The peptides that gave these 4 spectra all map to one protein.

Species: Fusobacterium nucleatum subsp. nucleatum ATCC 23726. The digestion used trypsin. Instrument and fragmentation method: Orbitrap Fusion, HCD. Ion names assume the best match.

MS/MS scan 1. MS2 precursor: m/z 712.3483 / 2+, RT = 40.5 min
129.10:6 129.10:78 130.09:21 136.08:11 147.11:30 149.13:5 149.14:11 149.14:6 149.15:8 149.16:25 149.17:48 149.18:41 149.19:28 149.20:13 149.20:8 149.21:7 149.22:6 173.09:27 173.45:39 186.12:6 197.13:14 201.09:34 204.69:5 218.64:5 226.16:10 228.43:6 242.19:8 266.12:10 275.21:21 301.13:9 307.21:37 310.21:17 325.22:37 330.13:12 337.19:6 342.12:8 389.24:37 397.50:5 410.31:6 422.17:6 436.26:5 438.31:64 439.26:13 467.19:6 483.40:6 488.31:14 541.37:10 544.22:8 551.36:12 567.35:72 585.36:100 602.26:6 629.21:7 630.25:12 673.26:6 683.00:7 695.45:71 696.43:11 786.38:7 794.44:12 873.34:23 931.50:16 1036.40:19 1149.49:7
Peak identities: 147.11 [y_1]; 275.21 [y_2]; 551.36 [y_4]; 794.44 [y_6]; 931.50 [y_7]; 201.09 [b_2]; 330.13 [b_3]; 630.25 [b_5]; 873.34 [b_7]; 1036.40 [b_8]; 1149.49 [b_9]; 129.10 [y_1-H2O]; 130.09 [y_1-NH3]; 173.09 [a_2]; 602.26 [a_5]; 544.22 [int. YHQD]; 136.08 [Imm-Y]
Call: AEEYHQDYLKK
Confidence: 99%
Competing matches: none close

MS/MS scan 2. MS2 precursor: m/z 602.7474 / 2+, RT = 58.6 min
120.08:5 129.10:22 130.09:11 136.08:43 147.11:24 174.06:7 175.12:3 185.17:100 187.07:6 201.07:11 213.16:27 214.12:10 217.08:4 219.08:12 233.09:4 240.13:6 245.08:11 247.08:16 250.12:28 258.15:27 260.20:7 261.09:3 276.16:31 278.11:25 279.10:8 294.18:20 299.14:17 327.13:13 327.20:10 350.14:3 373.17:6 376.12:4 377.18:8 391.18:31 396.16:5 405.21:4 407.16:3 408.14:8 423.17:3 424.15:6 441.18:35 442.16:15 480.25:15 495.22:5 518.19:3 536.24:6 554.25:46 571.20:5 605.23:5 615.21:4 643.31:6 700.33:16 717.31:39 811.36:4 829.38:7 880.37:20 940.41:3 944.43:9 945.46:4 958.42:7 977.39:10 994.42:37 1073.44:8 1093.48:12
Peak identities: 147.11 [y_1]; 294.18 [y_2]; 480.25 [y_4]; 643.31 [y_5]; 700.33 [y_6]; 829.38 [y_7]; 958.42 [y_8]; 1073.44 [y_9]; 247.08 [b_2]; 376.12 [b_3]; 129.10 [y_1-H2O]; 130.09 [y_1-NH3]; 405.21 [y_3-H2O]; 811.36 [y_7-H2O]; 940.41 [y_8-H2O]; 219.08 [a_2]; 278.11 [int. GYG]; 350.14 [int. EGY]; 407.16 [int. EGYG]; 120.08 [Imm-F]; 136.08 [Imm-Y]
Call: MDEEGYGEFK
Confidence: 99%
Competing matches: none close

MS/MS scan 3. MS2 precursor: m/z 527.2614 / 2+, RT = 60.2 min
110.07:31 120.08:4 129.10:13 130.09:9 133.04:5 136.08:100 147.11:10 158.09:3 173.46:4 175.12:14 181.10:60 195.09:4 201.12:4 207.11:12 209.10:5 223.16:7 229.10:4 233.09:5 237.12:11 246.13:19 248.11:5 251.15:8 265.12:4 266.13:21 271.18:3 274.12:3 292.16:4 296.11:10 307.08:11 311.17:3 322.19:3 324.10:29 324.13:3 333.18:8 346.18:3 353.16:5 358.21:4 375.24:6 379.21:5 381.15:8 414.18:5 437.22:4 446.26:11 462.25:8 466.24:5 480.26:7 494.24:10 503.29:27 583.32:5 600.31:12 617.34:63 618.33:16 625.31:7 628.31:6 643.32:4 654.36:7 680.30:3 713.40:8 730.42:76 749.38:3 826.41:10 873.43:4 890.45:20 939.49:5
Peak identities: 175.12 [y_1]; 375.24 [y_3]; 503.29 [y_5]; 617.34 [y_6]; 730.42 [y_7]; 890.45 [y_8]; 324.10 [b_2]; 158.09 [y_1-NH3]; 271.18 [y_2-NH3]; 358.21 [y_3-NH3]; 600.31 [y_6-NH3]; 713.40 [y_7-NH3]; 873.43 [y_8-NH3]; 437.22 [y_8-NH3++]; 296.11 [a_2]; 201.12 [int. SL]; 246.13 [int. C[+57.0215]I-CO]; 274.12 [int. C[+57.0215]I]; 133.04 [Imm-C(cam)]; 136.08 [Imm-Y]
Call: YC[+57.0215]INGASLR
Confidence: 99%
Competing matches: none close
Looks chimeric with: AGHLTYLGDAHIGEK (3+), giving 147.11 [y_1]; 266.13 [b_3]; 333.18 [y_3]; 379.21 [b_4]; 446.26 [y_4]; 480.26 [b_5]; 583.32 [y_5]; 643.32 [b_6]; 654.36 [y_6]; 826.41 [y_8]; 939.49 [y_9]

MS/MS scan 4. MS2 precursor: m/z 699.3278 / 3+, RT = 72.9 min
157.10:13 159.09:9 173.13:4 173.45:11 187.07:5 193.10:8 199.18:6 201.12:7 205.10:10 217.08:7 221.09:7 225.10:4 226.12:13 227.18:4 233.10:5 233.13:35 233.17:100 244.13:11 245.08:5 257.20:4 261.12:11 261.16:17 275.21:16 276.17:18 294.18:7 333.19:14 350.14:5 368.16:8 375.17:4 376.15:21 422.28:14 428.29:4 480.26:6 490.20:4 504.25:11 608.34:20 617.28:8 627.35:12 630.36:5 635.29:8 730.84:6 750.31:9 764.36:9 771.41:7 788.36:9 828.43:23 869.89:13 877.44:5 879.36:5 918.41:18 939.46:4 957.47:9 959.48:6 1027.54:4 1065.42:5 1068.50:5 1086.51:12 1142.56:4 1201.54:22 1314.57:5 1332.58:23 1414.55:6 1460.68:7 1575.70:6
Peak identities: 275.21 [y_2]; 422.28 [y_3]; 608.34 [y_5]; 771.41 [y_6]; 828.43 [y_7]; 957.47 [y_8]; 1086.51 [y_9]; 1201.54 [y_10]; 1332.58 [y_11]; 1460.68 [y_12]; 730.84 [y_12++]; 1575.70 [y_13]; 788.36 [y_13++]; 869.89 [y_14++]; 918.41 [y_15++]; 261.16 [b_2]; 257.20 [y_2-H2O]; 939.46 [y_8-H2O]; 1068.50 [y_9-H2O]; 1314.57 [y_11-H2O]; 233.17 [a_2]; 187.07 [int. EG]; 193.10 [int. GY-CO]; 217.08 [int. DE-CO]; 221.09 [int. GY]; 233.13 [int. PY-CO]; 244.13 [int. DK]; 245.08 [int. DE]; 261.12 [int. PY]; 276.17 [int. FK]; 350.14 [int. EGY]; 375.17 [int. DKM]; 376.15 [int. PYD]; 490.20 [int. DKMD]; 504.25 [int. PYDK]; 635.29 [int. PYDKM]; 750.31 [int. PYDKMD]
Call: FIPYDKMDEEGYGEFKK
Confidence: 99%
Competing matches: none close

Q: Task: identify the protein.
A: Multifunctional fusion protein (msrB, D5RDT2).

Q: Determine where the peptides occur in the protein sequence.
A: AEEYHQDYLKK (317-327), YCINGASLR (466-474), FIPYDKMDEEGYGEFKK (475-491), MDEEGYGEFK (481-490).

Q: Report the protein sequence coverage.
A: Together they cover 37 out of 494 residues (7%).